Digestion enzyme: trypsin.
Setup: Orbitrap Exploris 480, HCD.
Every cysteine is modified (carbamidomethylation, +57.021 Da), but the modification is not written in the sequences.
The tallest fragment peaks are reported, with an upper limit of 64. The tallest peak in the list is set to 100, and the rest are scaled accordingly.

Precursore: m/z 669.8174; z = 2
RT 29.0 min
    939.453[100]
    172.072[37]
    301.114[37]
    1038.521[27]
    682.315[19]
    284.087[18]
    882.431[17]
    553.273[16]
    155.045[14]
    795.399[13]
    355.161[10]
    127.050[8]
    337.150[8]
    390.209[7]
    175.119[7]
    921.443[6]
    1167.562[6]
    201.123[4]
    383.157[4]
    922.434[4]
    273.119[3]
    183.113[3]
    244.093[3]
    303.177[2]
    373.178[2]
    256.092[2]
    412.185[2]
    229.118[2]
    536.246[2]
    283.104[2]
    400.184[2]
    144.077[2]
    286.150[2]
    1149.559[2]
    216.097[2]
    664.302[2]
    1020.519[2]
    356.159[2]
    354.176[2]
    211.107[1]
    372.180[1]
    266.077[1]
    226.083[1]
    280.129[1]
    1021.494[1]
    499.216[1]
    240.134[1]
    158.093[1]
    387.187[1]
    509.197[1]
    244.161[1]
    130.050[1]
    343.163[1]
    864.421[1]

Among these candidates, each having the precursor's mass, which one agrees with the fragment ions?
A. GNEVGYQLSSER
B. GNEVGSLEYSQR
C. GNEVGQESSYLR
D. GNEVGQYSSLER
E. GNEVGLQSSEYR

B fits best. Match counts for b and y ions: 8 for A, 13 for B, 8 for C, 8 for D and 8 for E.

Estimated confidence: confident
Fragment assignments: 175.119 -> y1; 303.177 -> y2; 390.209 -> y3; 553.273 -> y4; 682.315 -> y5; 795.399 -> y6; 882.431 -> y7; 939.453 -> y8; 1038.521 -> y9; 1167.562 -> y10; 172.072 -> b2; 301.114 -> b3; 400.184 -> b4; 158.093 -> y1-17; 286.150 -> y2-17; 536.246 -> y4-17; 664.302 -> y5-18; 864.421 -> y7-18; 921.443 -> y8-18; 922.434 -> y8-17; 1020.519 -> y9-18; 1021.494 -> y9-17; 1149.559 -> y10-18; 155.045 -> b2-17; 283.104 -> b3-18; 284.087 -> b3-17; 383.157 -> b4-17; 144.077 -> a2; 273.119 -> a3; 183.113 -> int(SL-18); 201.123 -> int(SL); 211.107 -> int(EV-18); 216.097 -> int(SQ); 226.083 -> int(NE-18); 229.118 -> int(EV); 244.093 -> int(NE); 343.163 -> int(NEV); 387.187 -> int(GSLE)